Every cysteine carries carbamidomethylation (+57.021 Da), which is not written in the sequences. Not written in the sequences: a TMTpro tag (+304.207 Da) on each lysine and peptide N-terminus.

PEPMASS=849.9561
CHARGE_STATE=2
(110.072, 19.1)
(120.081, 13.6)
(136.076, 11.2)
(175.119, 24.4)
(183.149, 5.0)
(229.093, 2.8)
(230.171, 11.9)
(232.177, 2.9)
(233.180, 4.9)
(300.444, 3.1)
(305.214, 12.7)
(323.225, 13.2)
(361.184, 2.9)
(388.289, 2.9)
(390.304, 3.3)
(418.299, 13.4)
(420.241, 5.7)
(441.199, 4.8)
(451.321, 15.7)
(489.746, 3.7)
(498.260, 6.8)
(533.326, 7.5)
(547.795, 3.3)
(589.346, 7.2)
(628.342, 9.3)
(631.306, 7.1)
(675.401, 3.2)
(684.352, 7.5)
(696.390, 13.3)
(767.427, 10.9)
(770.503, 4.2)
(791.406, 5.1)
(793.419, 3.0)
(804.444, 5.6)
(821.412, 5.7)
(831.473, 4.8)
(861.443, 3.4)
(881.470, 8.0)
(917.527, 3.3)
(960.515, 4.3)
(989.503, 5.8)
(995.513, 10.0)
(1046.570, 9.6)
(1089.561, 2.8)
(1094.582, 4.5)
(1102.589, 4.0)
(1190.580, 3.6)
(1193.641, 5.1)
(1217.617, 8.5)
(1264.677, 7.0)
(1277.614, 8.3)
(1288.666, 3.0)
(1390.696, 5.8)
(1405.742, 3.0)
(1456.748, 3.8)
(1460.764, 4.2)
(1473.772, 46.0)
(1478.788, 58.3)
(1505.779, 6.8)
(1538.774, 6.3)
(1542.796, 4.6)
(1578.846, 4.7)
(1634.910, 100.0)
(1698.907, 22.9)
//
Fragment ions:
175.12 → y1
1698.91 → parent
120.08 → immonium F
418.30 → b1
305.21 → cleaved tag
1046.57 → b6
1217.62 → y10-CH4SO
589.35 → y5-CH4SO
1264.68 → b8
804.44 → b4
1193.64 → b7
831.47 → y7-CH4SO
960.52 → y8-CH4SO
390.30 → a1
917.53 → b5
675.40 → b3
1089.56 → y9-CH4SO
Call: LQEELEFAIM(+15.99)R
Posterior probability: 90%
Modifications: oxidation on M10; Formula: C69[13C]7H124N16[15N]2O23S; Monoisotopic mass: 1697.8983 Da; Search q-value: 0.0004; Precursor neutral mass: 1697.898 Da; Residues the ladder does not order: Q2-E3, I9-M10

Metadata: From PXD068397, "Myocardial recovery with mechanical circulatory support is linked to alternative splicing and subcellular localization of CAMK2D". Derived from Homo sapiens. Protease for the digest: trypsin. The mass spectrometer was Q Exactive HF-X. Fragments with a clear isotope pattern were recalculated as singly charged ions.